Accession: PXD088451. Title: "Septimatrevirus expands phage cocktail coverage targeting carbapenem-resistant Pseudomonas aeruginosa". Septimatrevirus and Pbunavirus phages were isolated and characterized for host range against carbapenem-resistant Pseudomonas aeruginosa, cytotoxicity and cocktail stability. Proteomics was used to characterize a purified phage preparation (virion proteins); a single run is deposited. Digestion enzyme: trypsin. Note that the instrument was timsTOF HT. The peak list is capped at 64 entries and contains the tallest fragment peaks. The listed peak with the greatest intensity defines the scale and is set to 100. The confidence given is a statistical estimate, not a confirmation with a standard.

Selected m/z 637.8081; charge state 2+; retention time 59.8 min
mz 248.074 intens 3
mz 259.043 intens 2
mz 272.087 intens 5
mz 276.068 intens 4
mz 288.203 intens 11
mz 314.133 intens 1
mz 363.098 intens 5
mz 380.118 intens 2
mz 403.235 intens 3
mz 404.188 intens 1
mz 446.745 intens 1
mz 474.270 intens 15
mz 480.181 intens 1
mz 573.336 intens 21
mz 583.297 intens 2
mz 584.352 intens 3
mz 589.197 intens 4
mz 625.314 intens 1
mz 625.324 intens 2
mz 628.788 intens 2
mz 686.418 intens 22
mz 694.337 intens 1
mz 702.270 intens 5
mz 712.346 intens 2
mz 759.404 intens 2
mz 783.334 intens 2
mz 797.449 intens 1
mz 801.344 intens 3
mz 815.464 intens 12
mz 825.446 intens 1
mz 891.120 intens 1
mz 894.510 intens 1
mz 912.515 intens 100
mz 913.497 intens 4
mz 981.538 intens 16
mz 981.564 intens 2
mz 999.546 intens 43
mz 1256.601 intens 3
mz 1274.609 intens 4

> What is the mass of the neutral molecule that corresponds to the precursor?
1273.602 Da. Working: subtract the proton mass 1.00728 from the m/z, then multiply by 2.

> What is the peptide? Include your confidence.
DC[Carbamidomethyl]SPELVADLR
How sure: secure

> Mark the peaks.
288.20 -> y2 | 403.24 -> y3 | 474.27 -> y4 | 573.34 -> y5 | 686.42 -> y6 | 815.46 -> y7 | 912.52 -> y8 | 999.55 -> y9 | 276.07 -> b2 | 363.10 -> b3 | 589.20 -> b5 | 702.27 -> b6 | 801.34 -> b7 | 797.45 -> y7-H2O | 894.51 -> y8-H2O | 981.54 -> y9-H2O | 783.33 -> b7-H2O | 248.07 -> a2 | 1274.61 -> p | 314.13 -> int. SPE | 625.32 -> int. PELVAD

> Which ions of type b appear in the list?
b2, b3, b5, b6 and b7.

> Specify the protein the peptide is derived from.
Virion protein (A0AB39AIH7, Pseudomonas phage), residues 47 to 57.

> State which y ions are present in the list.
y2, y3, y4, y5, y6, y7, y8 and y9.